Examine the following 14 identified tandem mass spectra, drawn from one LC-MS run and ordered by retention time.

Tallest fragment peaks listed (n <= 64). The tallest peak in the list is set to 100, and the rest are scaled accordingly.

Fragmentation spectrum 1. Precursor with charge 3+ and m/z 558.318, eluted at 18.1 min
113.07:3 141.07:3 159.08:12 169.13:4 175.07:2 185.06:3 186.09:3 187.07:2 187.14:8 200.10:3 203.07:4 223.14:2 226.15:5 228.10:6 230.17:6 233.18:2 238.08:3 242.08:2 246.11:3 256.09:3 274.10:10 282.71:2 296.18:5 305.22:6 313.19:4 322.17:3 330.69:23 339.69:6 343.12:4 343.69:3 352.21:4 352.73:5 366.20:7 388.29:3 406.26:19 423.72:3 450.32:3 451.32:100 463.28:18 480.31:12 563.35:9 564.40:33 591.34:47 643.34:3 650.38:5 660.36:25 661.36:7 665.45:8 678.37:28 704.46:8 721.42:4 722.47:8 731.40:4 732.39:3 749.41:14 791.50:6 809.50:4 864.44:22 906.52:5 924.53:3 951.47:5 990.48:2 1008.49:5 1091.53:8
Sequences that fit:
  (tmtpro)-TGQSADSGTIK(tmtpro) (prob. 99%)
Modifications: a TMTpro tag on the N-terminus and a TMTpro tag on K11; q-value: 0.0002; From protein: Golgi-associated PDZ and coiled-coil motif-containing protein (GOPC, Q9HD26); Neutral mass: 1671.932 Da; Stretches of unproven order: none
Peak annotations:
m/z 451.32: y1+
m/z 564.40: y2+
m/z 282.71: y2++
m/z 665.45: y3+
m/z 722.47: y4+
m/z 809.50: y5+
m/z 924.53: y6+
m/z 406.26: b1+
m/z 463.28: b2+
m/z 591.34: b3+
m/z 678.37: b4+
m/z 749.41: b5+
m/z 864.44: b6+
m/z 951.47: b7+
m/z 1008.49: b8+
m/z 704.46: y4-H2O+
m/z 352.73: y4-H2O++
m/z 791.50: y5-H2O+
m/z 906.52: y6-H2O+
m/z 660.36: b4-H2O+
m/z 731.40: b5-H2O+
m/z 732.39: b5-NH3+
m/z 990.48: b8-H2O+
m/z 1091.53: b9-H2O+
m/z 563.35: a3+
m/z 650.38: a4+
m/z 721.42: a5+
m/z 141.07: int(SA-H2O)
m/z 159.08: int(SA)
m/z 175.07: int(DS-CO)
m/z 185.06: int(DS-H2O)
m/z 186.09: int(GQ)
m/z 187.07: int(AD)
m/z 203.07: int(DS)
m/z 228.10: int(SGT-H2O)
m/z 246.11: int(SGT)
m/z 256.09: int(SAD-H2O)
m/z 274.10: int(SAD)
m/z 305.22: tag ion

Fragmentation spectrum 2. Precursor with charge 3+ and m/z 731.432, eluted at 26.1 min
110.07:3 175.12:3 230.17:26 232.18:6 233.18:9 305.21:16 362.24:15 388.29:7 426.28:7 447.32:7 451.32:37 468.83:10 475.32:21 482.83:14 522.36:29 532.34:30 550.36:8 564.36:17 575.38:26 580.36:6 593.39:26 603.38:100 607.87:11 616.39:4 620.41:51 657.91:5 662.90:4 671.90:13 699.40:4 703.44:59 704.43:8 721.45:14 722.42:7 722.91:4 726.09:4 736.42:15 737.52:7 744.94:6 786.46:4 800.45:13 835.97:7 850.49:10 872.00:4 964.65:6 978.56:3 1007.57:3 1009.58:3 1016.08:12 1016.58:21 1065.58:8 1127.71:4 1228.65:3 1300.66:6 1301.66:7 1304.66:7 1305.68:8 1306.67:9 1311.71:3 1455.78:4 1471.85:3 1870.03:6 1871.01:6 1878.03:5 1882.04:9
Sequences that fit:
  (tmtpro)-K(tmtpro)GGLYSQEQAAK(tmtpro) (prob. 99%)
Modifications: a TMTpro tag on the N-terminus, a TMTpro tag on K1 and a TMTpro tag on K12; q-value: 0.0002; From protein: Guanine nucleotide-binding protein-like 3-like protein (GNL3L, Q9NVN8); Neutral mass: 2191.274 Da; Stretches of unproven order: none
Peak annotations:
m/z 451.32: y1+
m/z 522.36: y2+
m/z 593.39: y3+
m/z 721.45: y4+
m/z 850.49: y5+
m/z 978.56: y6+
m/z 1065.58: y7+
m/z 1228.65: y8+
m/z 1455.78: y11+
m/z 737.52: b1+
m/z 426.28: b3++
m/z 964.65: b4+
m/z 482.83: b4++
m/z 1127.71: b5+
m/z 564.36: b5++
m/z 607.87: b6++
m/z 671.90: b7++
m/z 1471.85: b8+
m/z 736.42: b8++
m/z 800.45: b9++
m/z 835.97: b10++
m/z 575.38: y3-H2O+
m/z 703.44: y4-H2O+
m/z 704.43: y4-NH3+
m/z 662.90: b7-H2O++
m/z 305.21: tag ion

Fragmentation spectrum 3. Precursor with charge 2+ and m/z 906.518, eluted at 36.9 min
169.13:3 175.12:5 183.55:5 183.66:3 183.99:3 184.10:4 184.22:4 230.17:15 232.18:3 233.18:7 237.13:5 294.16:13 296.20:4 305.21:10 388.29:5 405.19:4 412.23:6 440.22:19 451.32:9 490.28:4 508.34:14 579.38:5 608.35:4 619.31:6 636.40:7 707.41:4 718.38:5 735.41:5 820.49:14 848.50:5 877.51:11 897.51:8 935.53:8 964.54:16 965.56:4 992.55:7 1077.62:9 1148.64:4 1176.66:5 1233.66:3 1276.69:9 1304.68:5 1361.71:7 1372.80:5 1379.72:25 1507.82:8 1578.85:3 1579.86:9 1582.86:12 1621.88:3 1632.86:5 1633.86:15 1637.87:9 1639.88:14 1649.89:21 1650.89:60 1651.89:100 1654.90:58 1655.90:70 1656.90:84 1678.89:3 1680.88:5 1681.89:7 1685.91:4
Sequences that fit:
  (ac)-SGPRPVVLSGPSGAGK(tmtpro) (prob. 99%)
Modifications: acetylation on the N-terminus and a TMTpro tag on K16; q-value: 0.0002; From protein: Guanylate kinase (GUK1, Q16774); Neutral mass: 1811.021 Da; Stretches of unproven order: S1-R4, P5-V7, P11-S12
Peak annotations:
m/z 451.32: y1+
m/z 508.34: y2+
m/z 579.38: y3+
m/z 636.40: y4+
m/z 820.49: y6+
m/z 877.51: y7+
m/z 964.54: y8+
m/z 1077.62: y9+
m/z 1372.80: y12+
m/z 440.22: b4+
m/z 735.41: b7+
m/z 848.50: b8+
m/z 935.53: b9+
m/z 992.55: b10+
m/z 1233.66: b13+
m/z 1304.68: b14+
m/z 1361.71: b15+
m/z 619.31: b6-NH3+
m/z 718.38: b7-NH3+
m/z 412.23: a4+
m/z 707.41: a7+
m/z 1276.69: a14+
m/z 897.51: p-H2O++
m/z 296.20: int(PVV)
m/z 305.21: tag ion

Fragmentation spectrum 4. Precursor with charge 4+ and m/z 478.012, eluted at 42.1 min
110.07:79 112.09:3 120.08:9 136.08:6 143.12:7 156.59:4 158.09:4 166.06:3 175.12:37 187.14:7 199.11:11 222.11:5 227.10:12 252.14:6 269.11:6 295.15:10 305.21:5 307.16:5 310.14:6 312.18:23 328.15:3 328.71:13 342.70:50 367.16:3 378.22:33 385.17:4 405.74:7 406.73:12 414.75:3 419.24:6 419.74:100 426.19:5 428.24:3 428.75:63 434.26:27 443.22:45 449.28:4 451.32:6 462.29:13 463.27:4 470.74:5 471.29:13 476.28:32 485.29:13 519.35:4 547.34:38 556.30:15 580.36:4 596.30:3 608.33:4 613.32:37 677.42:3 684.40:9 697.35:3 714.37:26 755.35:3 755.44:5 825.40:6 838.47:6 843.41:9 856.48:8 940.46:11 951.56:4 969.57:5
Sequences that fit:
  (tmtpro)-EIHATIPETGLMHR (prob. 99%)
Modifications: a TMTpro tag on the N-terminus; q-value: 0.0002; From protein: Nuclear exosome regulator NRDE2 (NRDE2, Q9H7Z3); Neutral mass: 1908.019 Da; Stretches of unproven order: none
Peak annotations:
m/z 175.12: y1+
m/z 312.18: y2+
m/z 156.59: y2++
m/z 443.22: y3+
m/z 222.11: y3++
m/z 556.30: y4+
m/z 613.32: y5+
m/z 307.16: y5++
m/z 714.37: y6+
m/z 843.41: y7+
m/z 940.46: y8+
m/z 470.74: y8++
m/z 434.26: b1+
m/z 547.34: b2+
m/z 684.40: b3+
m/z 342.70: b3++
m/z 755.44: b4+
m/z 378.22: b4++
m/z 856.48: b5+
m/z 428.75: b5++
m/z 969.57: b6+
m/z 485.29: b6++
m/z 158.09: y1-NH3+
m/z 295.15: y2-NH3+
m/z 426.19: y3-NH3+
m/z 596.30: y5-NH3+
m/z 697.35: y6-NH3+
m/z 825.40: y7-H2O+
m/z 838.47: b5-H2O+
m/z 419.74: b5-H2O++
m/z 951.56: b6-H2O+
m/z 476.28: b6-H2O++
m/z 519.35: a2+
m/z 199.11: int(PE-CO)
m/z 227.10: int(PE)
m/z 269.11: int(MH)
m/z 310.14: int(PET-H2O)
m/z 328.15: int(PET)
m/z 385.17: int(PETG)
m/z 110.07: imm. H
m/z 112.09: imm. R-NH3
m/z 305.21: tag ion

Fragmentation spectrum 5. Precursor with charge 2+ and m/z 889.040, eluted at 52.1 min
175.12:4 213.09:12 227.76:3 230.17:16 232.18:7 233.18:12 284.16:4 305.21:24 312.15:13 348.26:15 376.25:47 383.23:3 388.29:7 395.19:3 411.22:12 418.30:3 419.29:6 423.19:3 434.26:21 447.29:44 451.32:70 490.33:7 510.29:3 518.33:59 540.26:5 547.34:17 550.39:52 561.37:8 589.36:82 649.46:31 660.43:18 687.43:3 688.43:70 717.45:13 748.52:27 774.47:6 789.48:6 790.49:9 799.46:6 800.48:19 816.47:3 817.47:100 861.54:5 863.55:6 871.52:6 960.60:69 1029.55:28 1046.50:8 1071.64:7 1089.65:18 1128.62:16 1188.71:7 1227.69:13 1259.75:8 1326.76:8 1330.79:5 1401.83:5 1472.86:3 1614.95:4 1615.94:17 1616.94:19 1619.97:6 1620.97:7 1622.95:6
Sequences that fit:
  (tmtpro)-AAAAVEPDVVVK(tmtpro) (prob. 99%)
Modifications: a TMTpro tag on the N-terminus and a TMTpro tag on K12; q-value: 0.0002; From protein: Selenoprotein S (SELENOS, Q9BQE4); Neutral mass: 1776.065 Da; Stretches of unproven order: none
Peak annotations:
m/z 451.32: y1+
m/z 550.39: y2+
m/z 649.46: y3+
m/z 748.52: y4+
m/z 863.55: y5+
m/z 960.60: y6+
m/z 1089.65: y7+
m/z 1188.71: y8+
m/z 1259.75: y9+
m/z 1330.79: y10+
m/z 1401.83: y11+
m/z 376.25: b1+
m/z 447.29: b2+
m/z 518.33: b3+
m/z 589.36: b4+
m/z 688.43: b5+
m/z 817.47: b6+
m/z 1029.55: b8+
m/z 1128.62: b9+
m/z 1227.69: b10+
m/z 1326.76: b11+
m/z 1071.64: y7-H2O+
m/z 799.46: b6-H2O+
m/z 348.26: a1+
m/z 419.29: a2+
m/z 490.33: a3+
m/z 561.37: a4+
m/z 789.48: a6+
m/z 213.09: int(PD)
m/z 312.15: int(PDV)
m/z 411.22: int(PDVV)
m/z 510.29: int(PDVVV)
m/z 305.21: tag ion

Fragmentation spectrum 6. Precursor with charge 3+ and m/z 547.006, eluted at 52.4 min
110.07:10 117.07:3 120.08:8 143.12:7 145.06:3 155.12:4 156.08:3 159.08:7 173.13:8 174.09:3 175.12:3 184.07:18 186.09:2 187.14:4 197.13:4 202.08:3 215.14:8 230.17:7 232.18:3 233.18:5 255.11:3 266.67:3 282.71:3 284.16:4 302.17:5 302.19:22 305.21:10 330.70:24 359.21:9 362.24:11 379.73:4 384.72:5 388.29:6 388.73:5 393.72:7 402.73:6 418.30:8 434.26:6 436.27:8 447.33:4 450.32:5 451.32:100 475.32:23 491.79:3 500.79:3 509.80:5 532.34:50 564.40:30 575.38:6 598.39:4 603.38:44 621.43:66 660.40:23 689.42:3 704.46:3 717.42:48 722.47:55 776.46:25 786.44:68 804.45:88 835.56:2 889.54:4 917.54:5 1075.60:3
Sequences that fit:
  (tmtpro)-GIGAGGSITGLK(tmtpro) (prob. 99%)
Modifications: a TMTpro tag on the N-terminus and a TMTpro tag on K12; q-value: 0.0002; From protein: DNA damage-binding protein 2 (DDB2, Q92466); Neutral mass: 1637.996 Da; Stretches of unproven order: none
Peak annotations:
m/z 451.32: y1+
m/z 564.40: y2+
m/z 282.71: y2++
m/z 621.43: y3+
m/z 722.47: y4+
m/z 835.56: y5+
m/z 362.24: b1+
m/z 475.32: b2+
m/z 532.34: b3+
m/z 603.38: b4+
m/z 660.40: b5+
m/z 717.42: b6+
m/z 804.45: b7+
m/z 917.54: b8+
m/z 1075.60: b10+
m/z 704.46: y4-H2O+
m/z 786.44: b7-H2O+
m/z 447.33: a2+
m/z 575.38: a4+
m/z 689.42: a6+
m/z 776.46: a7+
m/z 889.54: a8+
m/z 117.07: int(GS-CO)
m/z 145.06: int(GS)
m/z 159.08: int(TG)
m/z 184.07: int(GGS-H2O)
m/z 186.09: int(GAG)
m/z 187.14: int(IT-CO)
m/z 197.13: int(IT-H2O)
m/z 202.08: int(GGS)
m/z 215.14: int(IT)
m/z 284.16: int(SIT-H2O)
m/z 302.17: int(SIT)
m/z 305.21: tag ion

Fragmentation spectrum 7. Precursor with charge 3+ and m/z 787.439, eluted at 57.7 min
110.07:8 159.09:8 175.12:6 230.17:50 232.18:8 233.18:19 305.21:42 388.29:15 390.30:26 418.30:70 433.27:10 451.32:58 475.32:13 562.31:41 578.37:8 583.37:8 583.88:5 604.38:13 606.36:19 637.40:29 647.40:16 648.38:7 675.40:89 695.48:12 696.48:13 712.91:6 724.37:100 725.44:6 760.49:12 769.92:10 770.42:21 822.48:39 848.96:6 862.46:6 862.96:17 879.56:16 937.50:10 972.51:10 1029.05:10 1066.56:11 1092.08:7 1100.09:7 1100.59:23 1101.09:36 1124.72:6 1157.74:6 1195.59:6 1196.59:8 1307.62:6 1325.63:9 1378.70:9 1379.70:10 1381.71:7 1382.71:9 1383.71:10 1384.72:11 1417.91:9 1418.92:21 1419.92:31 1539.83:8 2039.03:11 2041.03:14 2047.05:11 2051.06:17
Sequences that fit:
  (tmtpro)-LWK(tmtpro)EEEDGQWK(tmtpro) (prob. 99%)
Modifications: a TMTpro tag on the N-terminus, a TMTpro tag on K3 and a TMTpro tag on K11; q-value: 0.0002; From protein: Protein SEC13 homolog (SEC13, P55735); Neutral mass: 2359.295 Da; Stretches of unproven order: K3-E4, G8-Q9
Peak annotations:
m/z 451.32: y1+
m/z 637.40: y2+
m/z 822.48: y4+
m/z 937.50: y5+
m/z 1066.56: y6+
m/z 1195.59: y7+
m/z 418.30: b1+
m/z 604.38: b2+
m/z 583.37: b4++
m/z 769.92: b7++
m/z 862.46: b9++
m/z 390.30: a1+
m/z 159.09: imm. W
m/z 305.21: tag ion
m/z 1196.59: y7+ isotope

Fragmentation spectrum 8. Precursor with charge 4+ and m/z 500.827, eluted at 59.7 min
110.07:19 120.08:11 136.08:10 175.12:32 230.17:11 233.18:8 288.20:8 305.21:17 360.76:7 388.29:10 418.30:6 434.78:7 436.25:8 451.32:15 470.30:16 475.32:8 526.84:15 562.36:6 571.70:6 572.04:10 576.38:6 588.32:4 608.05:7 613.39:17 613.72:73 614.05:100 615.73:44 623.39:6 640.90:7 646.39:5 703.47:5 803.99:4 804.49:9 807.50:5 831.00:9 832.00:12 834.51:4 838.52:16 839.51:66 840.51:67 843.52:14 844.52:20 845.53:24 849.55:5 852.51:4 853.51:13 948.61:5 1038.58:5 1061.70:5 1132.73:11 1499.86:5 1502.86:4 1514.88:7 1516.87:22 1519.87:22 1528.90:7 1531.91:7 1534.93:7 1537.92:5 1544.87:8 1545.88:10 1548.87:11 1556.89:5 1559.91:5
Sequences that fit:
  (tmtpro)-MK(tmtpro)AIVEK(tmtpro)LR (prob. 99%)
Modifications: a TMTpro tag on the N-terminus, a TMTpro tag on K2 and a TMTpro tag on K7; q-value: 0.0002; From protein: X-ray repair cross-complementing protein 6 (XRCC6, P12956); Neutral mass: 1999.279 Da; Stretches of unproven order: none
Peak annotations:
m/z 175.12: y1+
m/z 288.20: y2+
m/z 360.76: y3++
m/z 849.55: y4+
m/z 948.61: y5+
m/z 1061.70: y6+
m/z 1132.73: y7+
m/z 436.25: b1+
m/z 434.78: b2++
m/z 470.30: b3++
m/z 526.84: b4++
m/z 576.38: b5++
m/z 640.90: b6++
m/z 571.70: b7+++
m/z 305.21: tag ion
m/z 572.04: b7+++ isotope

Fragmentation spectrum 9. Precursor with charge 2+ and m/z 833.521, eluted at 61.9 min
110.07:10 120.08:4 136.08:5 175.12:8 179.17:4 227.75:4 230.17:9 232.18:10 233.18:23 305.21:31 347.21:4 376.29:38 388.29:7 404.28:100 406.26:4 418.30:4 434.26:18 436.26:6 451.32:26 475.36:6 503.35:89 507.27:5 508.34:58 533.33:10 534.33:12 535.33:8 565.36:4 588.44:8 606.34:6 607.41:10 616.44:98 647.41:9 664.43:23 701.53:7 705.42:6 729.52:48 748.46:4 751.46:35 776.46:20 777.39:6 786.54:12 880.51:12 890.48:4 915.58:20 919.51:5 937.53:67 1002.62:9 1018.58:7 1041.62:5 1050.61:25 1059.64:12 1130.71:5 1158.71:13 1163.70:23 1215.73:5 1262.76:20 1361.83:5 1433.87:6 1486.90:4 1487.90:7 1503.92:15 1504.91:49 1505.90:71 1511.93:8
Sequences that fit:
  (tmtpro)-VVLIGESGVGK(tmtpro) (prob. 99%)
Modifications: a TMTpro tag on the N-terminus and a TMTpro tag on K11; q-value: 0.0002; From protein: Ras-related protein Rab-25 (RAB25, P57735); Neutral mass: 1665.027 Da; Stretches of unproven order: none
Peak annotations:
m/z 451.32: y1+
m/z 508.34: y2+
m/z 607.41: y3+
m/z 664.43: y4+
m/z 751.46: y5+
m/z 880.51: y6+
m/z 937.53: y7+
m/z 1050.61: y8+
m/z 1163.70: y9+
m/z 1262.76: y10+
m/z 404.28: b1+
m/z 503.35: b2+
m/z 616.44: b3+
m/z 729.52: b4+
m/z 786.54: b5+
m/z 915.58: b6+
m/z 1002.62: b7+
m/z 1059.64: b8+
m/z 1158.71: b9+
m/z 1215.73: b10+
m/z 647.41: y4-NH3+
m/z 919.51: y7-H2O+
m/z 1041.62: b8-H2O+
m/z 376.29: a1+
m/z 475.36: a2+
m/z 588.44: a3+
m/z 701.53: a4+
m/z 1130.71: a9+
m/z 305.21: tag ion

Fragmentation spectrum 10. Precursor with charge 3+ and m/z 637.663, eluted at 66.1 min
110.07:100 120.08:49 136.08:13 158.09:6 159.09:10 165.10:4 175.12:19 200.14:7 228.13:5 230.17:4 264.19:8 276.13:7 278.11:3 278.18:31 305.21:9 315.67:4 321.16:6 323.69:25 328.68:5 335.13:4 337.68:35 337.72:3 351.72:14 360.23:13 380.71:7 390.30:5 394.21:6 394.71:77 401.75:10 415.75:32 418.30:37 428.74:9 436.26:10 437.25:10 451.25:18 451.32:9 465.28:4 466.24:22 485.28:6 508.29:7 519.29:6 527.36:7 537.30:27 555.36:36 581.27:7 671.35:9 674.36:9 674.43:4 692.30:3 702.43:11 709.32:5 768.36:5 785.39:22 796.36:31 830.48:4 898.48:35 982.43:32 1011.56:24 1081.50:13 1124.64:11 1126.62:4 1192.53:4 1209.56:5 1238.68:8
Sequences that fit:
  (tmtpro)-LHFQVWSQDSFGR (prob. 99%)
Modifications: a TMTpro tag on the N-terminus; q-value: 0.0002; From protein: B9 domain-containing protein 2 (B9D2, Q9BPU9); Neutral mass: 1909.967 Da; Stretches of unproven order: S10-G12
Peak annotations:
m/z 175.12: y1+
m/z 466.24: y4+
m/z 581.27: y5+
m/z 709.32: y6+
m/z 796.36: y7+
m/z 982.43: y8+
m/z 1081.50: y9+
m/z 1209.56: y10+
m/z 418.30: b1+
m/z 555.36: b2+
m/z 278.18: b2++
m/z 702.43: b3+
m/z 351.72: b3++
m/z 830.48: b4+
m/z 415.75: b4++
m/z 465.28: b5++
m/z 158.09: y1-NH3+
m/z 692.30: y6-NH3+
m/z 1192.53: y10-NH3+
m/z 390.30: a1+
m/z 527.36: a2+
m/z 674.43: a3+
m/z 200.14: int(QV-CO)
m/z 228.13: int(QV)
m/z 276.13: int(FQ)
m/z 110.07: imm. H
m/z 120.08: imm. F
m/z 159.09: imm. W
m/z 305.21: tag ion

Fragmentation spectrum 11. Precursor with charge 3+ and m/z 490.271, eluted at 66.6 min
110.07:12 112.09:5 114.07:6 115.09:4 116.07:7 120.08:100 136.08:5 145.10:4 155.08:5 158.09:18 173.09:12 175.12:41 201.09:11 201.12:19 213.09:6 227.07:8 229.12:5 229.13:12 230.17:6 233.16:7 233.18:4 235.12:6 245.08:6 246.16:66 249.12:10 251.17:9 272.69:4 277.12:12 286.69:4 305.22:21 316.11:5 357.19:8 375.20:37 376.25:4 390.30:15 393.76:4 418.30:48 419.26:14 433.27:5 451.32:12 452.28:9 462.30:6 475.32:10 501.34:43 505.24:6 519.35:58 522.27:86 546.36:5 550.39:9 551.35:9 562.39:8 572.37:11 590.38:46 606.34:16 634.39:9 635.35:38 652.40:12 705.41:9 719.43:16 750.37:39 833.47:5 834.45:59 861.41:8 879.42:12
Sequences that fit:
  (tmtpro)-LTAEDLFEAR (prob. 99%)
Modifications: a TMTpro tag on the N-terminus; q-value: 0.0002; From protein: Plectin (PLEC, Q15149); Neutral mass: 1467.791 Da; Stretches of unproven order: none
Peak annotations:
m/z 175.12: y1+
m/z 246.16: y2+
m/z 375.20: y3+
m/z 522.27: y4+
m/z 635.35: y5+
m/z 750.37: y6+
m/z 879.42: y7+
m/z 418.30: b1+
m/z 519.35: b2+
m/z 590.38: b3+
m/z 719.43: b4+
m/z 834.45: b5+
m/z 158.09: y1-NH3+
m/z 229.13: y2-NH3+
m/z 357.19: y3-H2O+
m/z 505.24: y4-NH3+
m/z 861.41: y7-H2O+
m/z 501.34: b2-H2O+
m/z 572.37: b3-H2O+
m/z 390.30: a1+
m/z 562.39: a3+
m/z 145.10: int(TA-CO)
m/z 155.08: int(TA-H2O)
m/z 173.09: int(TA)
m/z 201.09: int(AE)
m/z 201.12: int(DL-CO)
m/z 227.07: int(ED-H2O)
m/z 229.12: int(DL)
m/z 245.08: int(ED)
m/z 249.12: int(FE-CO)
m/z 277.12: int(FE)
m/z 316.11: int(AED)
m/z 112.09: imm. R-NH3
m/z 120.08: imm. F
m/z 305.22: tag ion

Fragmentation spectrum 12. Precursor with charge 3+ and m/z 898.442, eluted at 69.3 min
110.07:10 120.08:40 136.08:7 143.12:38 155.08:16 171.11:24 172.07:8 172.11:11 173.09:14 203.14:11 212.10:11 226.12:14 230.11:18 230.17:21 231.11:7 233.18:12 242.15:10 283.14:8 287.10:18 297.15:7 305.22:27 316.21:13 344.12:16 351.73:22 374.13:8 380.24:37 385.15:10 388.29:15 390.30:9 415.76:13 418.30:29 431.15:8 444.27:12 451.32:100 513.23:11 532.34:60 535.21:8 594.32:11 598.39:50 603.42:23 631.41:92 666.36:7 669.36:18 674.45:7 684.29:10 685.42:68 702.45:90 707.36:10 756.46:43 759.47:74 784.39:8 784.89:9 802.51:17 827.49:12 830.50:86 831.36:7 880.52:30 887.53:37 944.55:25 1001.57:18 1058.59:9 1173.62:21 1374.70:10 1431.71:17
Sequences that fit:
  (tmtpro)-LNVAGAGGGGDSGGGPGAATDGNFTAGLA (prob. 99%)
Modifications: a TMTpro tag on the N-terminus; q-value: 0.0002; From protein: Zinc finger and BTB domain-containing protein 7A (ZBTB7A, O95365); Neutral mass: 2692.304 Da; Stretches of unproven order: S12-G14, P16-G27, L28-A29
Peak annotations:
m/z 203.14: y2+
m/z 418.30: b1+
m/z 532.34: b2+
m/z 631.41: b3+
m/z 702.45: b4+
m/z 759.47: b5+
m/z 830.50: b6+
m/z 887.53: b7+
m/z 944.55: b8+
m/z 1001.57: b9+
m/z 1058.59: b10+
m/z 1173.62: b11+
m/z 1374.70: b14+
m/z 1431.71: b15+
m/z 242.15: y3-H2O+
m/z 685.42: b4-NH3+
m/z 390.30: a1+
m/z 603.42: a3+
m/z 674.45: a4+
m/z 802.51: a6+
m/z 143.12: int(VA-CO)
m/z 155.08: int(GP)
m/z 171.11: int(VA)
m/z 172.07: int(GN)
m/z 173.09: int(AT)
m/z 212.10: int(GGP)
m/z 226.12: int(PGA)
m/z 230.11: int(TAG)
m/z 283.14: int(GPGA)
m/z 287.10: int(DGN)
m/z 297.15: int(PGAA)
m/z 513.23: int(PGAATD)
m/z 120.08: imm. F
m/z 305.22: tag ion

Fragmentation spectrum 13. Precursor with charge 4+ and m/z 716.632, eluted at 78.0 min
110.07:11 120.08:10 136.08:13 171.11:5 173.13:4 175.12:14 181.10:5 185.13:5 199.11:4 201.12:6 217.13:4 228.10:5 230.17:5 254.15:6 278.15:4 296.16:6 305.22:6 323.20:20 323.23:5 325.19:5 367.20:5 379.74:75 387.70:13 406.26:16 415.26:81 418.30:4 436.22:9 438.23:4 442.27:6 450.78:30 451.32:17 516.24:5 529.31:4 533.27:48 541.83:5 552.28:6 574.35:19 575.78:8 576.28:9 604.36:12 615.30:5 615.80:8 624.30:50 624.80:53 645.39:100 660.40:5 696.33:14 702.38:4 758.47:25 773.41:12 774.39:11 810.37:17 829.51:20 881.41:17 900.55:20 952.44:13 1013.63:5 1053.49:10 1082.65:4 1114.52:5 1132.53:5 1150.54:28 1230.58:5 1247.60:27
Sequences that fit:
  (tmtpro)-TPAALAALSLTGSGTPPTAANYPSSSR (prob. 99%)
Modifications: a TMTpro tag on the N-terminus; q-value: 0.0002; From protein: Serine/arginine repetitive matrix protein 2 (SRRM2, Q9UQ35); Neutral mass: 2862.499 Da; Stretches of unproven order: P2-A3, S9-T15, P23-S26
Peak annotations:
m/z 175.12: y1+
m/z 533.27: y5+
m/z 696.33: y6+
m/z 810.37: y7+
m/z 881.41: y8+
m/z 952.44: y9+
m/z 1053.49: y10+
m/z 1150.54: y11+
m/z 575.78: y11++
m/z 1247.60: y12+
m/z 624.30: y12++
m/z 406.26: b1+
m/z 574.35: b3+
m/z 645.39: b4+
m/z 758.47: b5+
m/z 829.51: b6+
m/z 900.55: b7+
m/z 1013.63: b8+
m/z 516.24: y5-NH3+
m/z 1132.53: y11-H2O+
m/z 1230.58: y12-NH3+
m/z 615.30: y12-H2O++
m/z 615.80: y12-NH3++
m/z 1082.65: b9-H2O+
m/z 171.11: int(TP-CO)
m/z 173.13: int(LS-CO)
m/z 181.10: int(TP-H2O)
m/z 185.13: int(AL)
m/z 199.11: int(TP)
m/z 201.12: int(LS)
m/z 278.15: int(TPP-H2O)
m/z 296.16: int(TPP)
m/z 367.20: int(PPTA)
m/z 438.23: int(PPTAA)
m/z 552.28: int(PPTAAN)
m/z 136.08: imm. Y
m/z 305.22: tag ion
m/z 576.28: y11++ isotope
m/z 624.80: y12++ isotope

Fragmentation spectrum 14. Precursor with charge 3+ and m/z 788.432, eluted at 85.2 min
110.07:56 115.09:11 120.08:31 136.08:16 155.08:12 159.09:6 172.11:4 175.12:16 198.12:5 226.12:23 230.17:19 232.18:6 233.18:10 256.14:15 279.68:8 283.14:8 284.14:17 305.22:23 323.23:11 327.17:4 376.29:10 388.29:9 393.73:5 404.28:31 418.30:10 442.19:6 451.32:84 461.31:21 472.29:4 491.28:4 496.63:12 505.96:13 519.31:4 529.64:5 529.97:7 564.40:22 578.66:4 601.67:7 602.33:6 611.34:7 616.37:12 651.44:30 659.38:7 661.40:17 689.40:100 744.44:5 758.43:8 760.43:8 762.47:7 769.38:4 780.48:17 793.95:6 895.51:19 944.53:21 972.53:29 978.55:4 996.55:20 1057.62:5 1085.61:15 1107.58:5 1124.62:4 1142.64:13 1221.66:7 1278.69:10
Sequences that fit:
  (tmtpro)-VGPMPWLGPQTDESIK(tmtpro) (prob. 99%)
Modifications: a TMTpro tag on the N-terminus and a TMTpro tag on K16; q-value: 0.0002; From protein: Ferrochelatase, mitochondrial (FECH, P22830); Neutral mass: 2362.274 Da; Stretches of unproven order: P3-M4, P5-W6
Peak annotations:
m/z 451.32: y1+
m/z 564.40: y2+
m/z 651.44: y3+
m/z 780.48: y4+
m/z 895.51: y5+
m/z 996.55: y6+
m/z 1124.62: y7+
m/z 1221.66: y8+
m/z 611.34: y8++
m/z 1278.69: y9+
m/z 404.28: b1+
m/z 461.31: b2+
m/z 689.40: b4+
m/z 972.53: b6+
m/z 1085.61: b7+
m/z 1142.64: b8+
m/z 762.47: y4-H2O+
m/z 978.55: y6-H2O+
m/z 1107.58: y7-NH3+
m/z 602.33: y8-H2O++
m/z 376.29: a1+
m/z 661.40: a4+
m/z 944.53: a6+
m/z 1057.62: a7+
m/z 155.08: int(GP)
m/z 198.12: int(PQ-CO)
m/z 226.12: int(PQ)
m/z 256.14: int(PW-CO)
m/z 283.14: int(GPQ)
m/z 284.14: int(PW)
m/z 327.17: int(PQT)
m/z 442.19: int(PQTD)
m/z 159.09: imm. W
m/z 305.22: tag ion

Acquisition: organism=Homo sapiens. The sample: material: cells. Proteolysis: trypsin. Fragmentation: HCD.